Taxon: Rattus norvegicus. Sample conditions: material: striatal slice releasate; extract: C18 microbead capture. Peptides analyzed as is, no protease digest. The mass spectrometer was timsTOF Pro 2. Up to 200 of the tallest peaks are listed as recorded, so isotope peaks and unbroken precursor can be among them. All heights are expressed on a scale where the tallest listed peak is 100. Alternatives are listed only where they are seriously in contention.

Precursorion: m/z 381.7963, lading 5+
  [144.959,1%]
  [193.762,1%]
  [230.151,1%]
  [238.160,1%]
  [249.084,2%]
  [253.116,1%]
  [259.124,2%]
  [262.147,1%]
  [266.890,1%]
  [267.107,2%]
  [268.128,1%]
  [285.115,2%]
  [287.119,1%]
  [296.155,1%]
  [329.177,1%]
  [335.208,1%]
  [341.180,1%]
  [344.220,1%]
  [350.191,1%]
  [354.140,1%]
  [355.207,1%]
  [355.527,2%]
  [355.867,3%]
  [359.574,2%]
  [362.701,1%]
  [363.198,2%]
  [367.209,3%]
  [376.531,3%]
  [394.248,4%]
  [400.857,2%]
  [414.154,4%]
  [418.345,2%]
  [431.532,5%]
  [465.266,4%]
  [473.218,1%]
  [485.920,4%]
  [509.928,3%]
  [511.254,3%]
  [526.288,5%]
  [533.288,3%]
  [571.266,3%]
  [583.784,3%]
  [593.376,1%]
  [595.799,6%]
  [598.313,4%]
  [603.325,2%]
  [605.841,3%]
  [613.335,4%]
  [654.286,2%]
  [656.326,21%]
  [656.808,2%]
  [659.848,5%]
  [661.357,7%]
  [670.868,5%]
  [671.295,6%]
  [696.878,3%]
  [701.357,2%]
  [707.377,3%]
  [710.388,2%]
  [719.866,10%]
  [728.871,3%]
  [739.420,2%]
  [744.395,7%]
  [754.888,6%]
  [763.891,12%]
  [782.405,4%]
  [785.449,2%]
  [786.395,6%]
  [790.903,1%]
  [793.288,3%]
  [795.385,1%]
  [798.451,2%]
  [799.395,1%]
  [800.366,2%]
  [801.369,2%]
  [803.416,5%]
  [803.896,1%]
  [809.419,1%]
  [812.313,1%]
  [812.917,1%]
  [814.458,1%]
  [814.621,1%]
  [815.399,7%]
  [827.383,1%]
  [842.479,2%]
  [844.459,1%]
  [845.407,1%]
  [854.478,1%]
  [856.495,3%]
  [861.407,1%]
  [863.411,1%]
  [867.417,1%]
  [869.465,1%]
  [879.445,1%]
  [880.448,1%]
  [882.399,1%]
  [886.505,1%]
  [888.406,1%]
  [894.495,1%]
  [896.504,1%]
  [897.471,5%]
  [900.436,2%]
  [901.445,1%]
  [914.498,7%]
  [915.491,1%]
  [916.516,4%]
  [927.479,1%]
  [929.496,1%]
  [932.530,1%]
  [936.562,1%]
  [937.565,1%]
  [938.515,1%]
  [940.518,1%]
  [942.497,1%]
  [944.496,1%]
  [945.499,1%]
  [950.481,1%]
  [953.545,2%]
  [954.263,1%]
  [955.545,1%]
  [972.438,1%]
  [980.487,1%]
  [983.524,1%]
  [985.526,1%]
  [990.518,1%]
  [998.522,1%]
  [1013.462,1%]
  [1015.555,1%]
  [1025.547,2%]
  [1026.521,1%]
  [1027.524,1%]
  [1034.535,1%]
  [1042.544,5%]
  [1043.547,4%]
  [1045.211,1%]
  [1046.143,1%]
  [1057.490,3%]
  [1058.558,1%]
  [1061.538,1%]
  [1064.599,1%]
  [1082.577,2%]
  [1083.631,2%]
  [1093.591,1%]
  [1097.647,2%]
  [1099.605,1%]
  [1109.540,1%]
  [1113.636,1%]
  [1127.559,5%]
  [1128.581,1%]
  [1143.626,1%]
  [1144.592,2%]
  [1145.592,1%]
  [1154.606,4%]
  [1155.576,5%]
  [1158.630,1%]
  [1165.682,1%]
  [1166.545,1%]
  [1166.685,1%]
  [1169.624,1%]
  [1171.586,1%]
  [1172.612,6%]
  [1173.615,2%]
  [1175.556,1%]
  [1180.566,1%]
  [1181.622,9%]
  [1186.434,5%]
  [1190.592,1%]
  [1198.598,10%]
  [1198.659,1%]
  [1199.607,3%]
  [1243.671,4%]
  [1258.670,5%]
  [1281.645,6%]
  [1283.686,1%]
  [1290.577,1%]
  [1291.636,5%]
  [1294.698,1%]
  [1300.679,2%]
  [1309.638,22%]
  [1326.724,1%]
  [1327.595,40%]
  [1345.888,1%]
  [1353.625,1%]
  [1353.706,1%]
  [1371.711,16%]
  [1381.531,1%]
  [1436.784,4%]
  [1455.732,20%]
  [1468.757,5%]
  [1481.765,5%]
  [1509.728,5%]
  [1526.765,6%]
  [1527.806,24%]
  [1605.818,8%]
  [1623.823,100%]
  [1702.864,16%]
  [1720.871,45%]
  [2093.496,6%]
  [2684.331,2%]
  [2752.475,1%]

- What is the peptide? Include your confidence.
  SPPPAKEAARTKEKEEH
Assignment confidence: 99%

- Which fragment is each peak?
  - 1623.823: y14
- 1720.871: y15
- 1309.638: y11-H2O
- 1455.732: y12
- 1702.864: y15-H2O
- 763.891: y13++
- 1198.598: y10
- 719.866: y12-NH3++
- 1605.818: y14-H2O
- 754.888: y13-H2O++
- 1526.765: y13
- 671.295: y5
- 1509.728: y13-NH3
- 803.416: y14-H2O++
- 1127.559: y9
- 485.920: y12+++
- 414.154: y3
- 376.531: y9+++
- 1199.607: y10 isotope
- 707.377: b7
- 267.107: y2-H2O
- 900.436: y7
- 285.115: y2
- 363.198: internal-PPPA
- 1128.581: y9 isotope
- 803.896: y14-NH3++
- 1109.540: y9-H2O
- 230.151: internal-TK
- 882.399: y7-H2O
- 1180.566: y10-H2O
- 329.177: internal-AKE
- 799.395: y6
- 901.445: y7 isotope

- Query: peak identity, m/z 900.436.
  The identity of the m/z 900.436 peak is y7: the last 7 residues (TKEKEEH), charge 1+.